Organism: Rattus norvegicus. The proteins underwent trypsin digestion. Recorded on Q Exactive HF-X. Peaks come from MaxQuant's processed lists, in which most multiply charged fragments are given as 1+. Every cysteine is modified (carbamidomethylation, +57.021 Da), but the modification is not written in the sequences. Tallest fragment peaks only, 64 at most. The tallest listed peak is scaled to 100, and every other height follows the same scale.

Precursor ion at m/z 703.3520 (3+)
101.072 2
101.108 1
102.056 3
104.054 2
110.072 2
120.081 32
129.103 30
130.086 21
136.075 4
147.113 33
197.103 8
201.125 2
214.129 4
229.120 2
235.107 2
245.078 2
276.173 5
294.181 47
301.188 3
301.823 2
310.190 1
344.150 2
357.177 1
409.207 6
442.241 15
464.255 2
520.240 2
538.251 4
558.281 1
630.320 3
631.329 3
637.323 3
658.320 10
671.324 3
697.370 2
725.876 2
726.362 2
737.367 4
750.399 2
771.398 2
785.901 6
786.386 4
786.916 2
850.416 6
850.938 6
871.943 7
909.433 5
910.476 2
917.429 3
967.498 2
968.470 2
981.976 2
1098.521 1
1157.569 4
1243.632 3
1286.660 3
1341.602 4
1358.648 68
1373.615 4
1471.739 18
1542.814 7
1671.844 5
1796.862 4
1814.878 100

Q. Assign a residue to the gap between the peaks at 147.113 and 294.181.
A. Peak-to-peak difference 147.068; matches phenylalanine (F), residue mass 147.068.

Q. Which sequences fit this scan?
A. GRLDSELRGMQDLVEDFK
Match confidence: 99%
Alternatives: none

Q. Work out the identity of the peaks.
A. {"y1": 147.113, "y2": 294.181, "y3": 409.207, "y4": 538.251, "y5": 637.323, "y6": 750.399, "y12²⁺": 725.876, "b2": 214.129, "b4": 442.241, "b6": 658.320, "b7": 771.398, "b8²⁺": 464.255, "b10²⁺": 558.281, "b11": 1243.632, "b12": 1358.648, "b13": 1471.739, "b14²⁺": 785.901, "b15²⁺": 850.416, "b16": 1814.878, "y1-H2O": 129.103, "y1-NH3": 130.086, "y2-H2O": 276.173, "y4-H2O": 520.240, "b2-NH3": 197.103, "b3-NH3": 310.190, "b8-NH3": 910.476, "b9-NH3": 967.498, "b10-NH3": 1098.521, "b12-NH3": 1341.602, "b12-NH3²⁺": 671.324, "b16-H2O": 1796.862, "a6": 630.320, "int LD-CO": 201.125, "int LD": 229.120, "int ED": 245.078, "int QDL": 357.177, "Q immonium": 101.072, "K immonium": 101.108, "E immonium": 102.056, "M immonium": 104.054, "F immonium": 120.081}